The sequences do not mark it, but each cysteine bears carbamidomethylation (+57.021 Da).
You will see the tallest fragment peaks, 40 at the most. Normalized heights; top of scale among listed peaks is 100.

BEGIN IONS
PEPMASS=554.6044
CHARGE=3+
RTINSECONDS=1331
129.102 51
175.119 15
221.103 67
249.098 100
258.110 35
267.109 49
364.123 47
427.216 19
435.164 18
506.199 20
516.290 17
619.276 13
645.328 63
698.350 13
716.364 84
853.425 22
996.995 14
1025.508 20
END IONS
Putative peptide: EHDAALATHAEQVNR
Chance of being right: 99%
Alternative assignments: none
Mods: none; Chemical formula: C68H108N24O25; Calculated mass: 1660.7917 Da; Error: -0.2 ppm; Explained intensity: 80%; Bonds covered: 7 of 14; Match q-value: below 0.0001; Measured neutral mass: 1660.791 Da
Peak labels:
175.119  y1 +R
516.290  y4 +QVN
645.328  y5 +E
716.364  y6 +A
853.425  y7 +H
427.216  y7++
1025.508  y9 +AT
698.350  y13++
267.109  b2 +EH
249.098  b2-H2O
364.123  b3-H2O
435.164  b4-H2O
506.199  b5-H2O
619.276  b6-H2O
258.110  EQ internal

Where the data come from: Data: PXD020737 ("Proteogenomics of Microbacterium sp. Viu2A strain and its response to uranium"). In terms of species, the sample is from Microbacterium sp. Sample details: strain: Viu2A. The proteins underwent trypsin digestion. Acquired on Q Exactive HF.